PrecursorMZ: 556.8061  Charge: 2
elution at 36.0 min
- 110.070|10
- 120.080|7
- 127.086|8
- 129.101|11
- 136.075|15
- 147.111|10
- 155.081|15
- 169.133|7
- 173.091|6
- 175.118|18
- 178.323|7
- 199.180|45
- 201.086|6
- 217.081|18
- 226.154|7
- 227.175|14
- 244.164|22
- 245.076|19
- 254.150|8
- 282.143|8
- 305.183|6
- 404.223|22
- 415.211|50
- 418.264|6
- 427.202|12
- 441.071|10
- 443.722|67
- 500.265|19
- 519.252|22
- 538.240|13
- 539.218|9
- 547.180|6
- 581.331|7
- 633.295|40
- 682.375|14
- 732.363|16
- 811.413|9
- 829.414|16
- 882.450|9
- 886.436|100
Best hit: ILGPVNDAASR
Estimated confidence: almost certain, 99%
Molecular formula: C47H81N15O16
Calculated monoisotopic mass: 1111.5986 Da
Precursor error: -0.8 ppm
Neutral mass: 1111.598 Da
Order not shown by the fragments: A8-S10
Interpreted peaks: 175.12 is y(1) +R, 404.22 is y(4) +AAS, 519.25 is y(5) +D, 633.30 is y(6) +N, 732.36 is y(7) +V, 829.41 is y(8) +P, 415.21 is y(8)++, 886.44 is y(9) +G, 443.72 is y(9)++, 500.27 is y(10)++ +L, 227.18 is b(2) +IL, 199.18 is a(2), 127.09 is internal GP-CO, 155.08 is internal GP, 254.15 is internal GPV

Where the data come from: Species listed for the study: Yarrowia lipolytica and Rhodotorula toruloides. The proteins were cleaved with trypsin. Fragmentation mode: HCD.